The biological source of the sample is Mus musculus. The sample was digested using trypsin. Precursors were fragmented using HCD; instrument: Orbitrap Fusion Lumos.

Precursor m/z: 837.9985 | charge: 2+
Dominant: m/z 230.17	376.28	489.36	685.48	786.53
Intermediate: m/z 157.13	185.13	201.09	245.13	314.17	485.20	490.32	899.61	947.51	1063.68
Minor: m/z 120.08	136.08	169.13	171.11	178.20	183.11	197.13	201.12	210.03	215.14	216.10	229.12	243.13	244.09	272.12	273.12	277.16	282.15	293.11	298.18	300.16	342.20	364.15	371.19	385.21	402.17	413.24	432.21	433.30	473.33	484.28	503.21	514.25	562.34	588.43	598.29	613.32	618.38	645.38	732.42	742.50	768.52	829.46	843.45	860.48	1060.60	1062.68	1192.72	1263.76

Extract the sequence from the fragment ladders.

With m/z 837.9985 and charge 2+, the precursor has a neutral mass of 1673.982 Da.

The y series goes from the C-terminus, and its starting value is water plus a proton (19.018):
y1 376.28: +357.26 = K(+229.16)
y2 489.36: +113.08 = L/I
y3 588.43: +99.07 = V
y4 685.48: +97.05 = P
y5 786.53: +101.05 = T
y6 899.61: +113.08 = L/I
y7 1062.68: +163.07 = Y
Going from the last y ion to the whole peptide (MH+): 612.31 = a gap that this step does not resolve

In the b series, reading runs from the N-terminus and begins at a proton (1.007):
b2 185.13: +184.12 = a gap that fits A + L/I (order open)
b3 314.17: +129.04 = E
b4 413.24: +99.07 = V
b5 484.28: +71.04 = A
b6 613.32: +129.04 = E

Combined: (184.12 Da)EVAEYLTPVLK[+229.1629]. These steps give only the mass of each gap. Any L could be I.

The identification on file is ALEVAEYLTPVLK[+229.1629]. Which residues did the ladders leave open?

The gap of 184.12 is AL, calculated 184.121.
Peptide mass: 1673.981 Da (calculated).

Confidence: near certain
Fragment assignments: 376.28 [y(1)+ +K[+229.1629]], 489.36 [y(2)+ +L], 588.43 [y(3)+ +V], 685.48 [y(4)+ +P], 786.53 [y(5)+ +T], 899.61 [y(6)+ +L], 1062.68 [y(7)+ +Y], 185.13 [b(2)+ +AL], 314.17 [b(3)+ +E], 413.24 [b(4)+ +V], 484.28 [b(5)+ +A], 613.32 [b(6)+ +E], 768.52 [y(5)-H2O+], 157.13 [a(2)+], 169.13 [internal PV-CO], 171.11 [internal VA], 197.13 [internal PV], 201.09 [internal AE], 201.12 [internal EV-CO], 215.14 [internal LT], 229.12 [internal EV], 243.13 [internal LE], 277.16 [internal YL], 282.15 [internal EVA-H2O], 293.11 [internal EY], 298.18 [internal TPV], 300.16 [internal EVA], 342.20 [internal LEV], 364.15 [internal AEY], 136.08 [immonium Y], 230.17 [tag ion]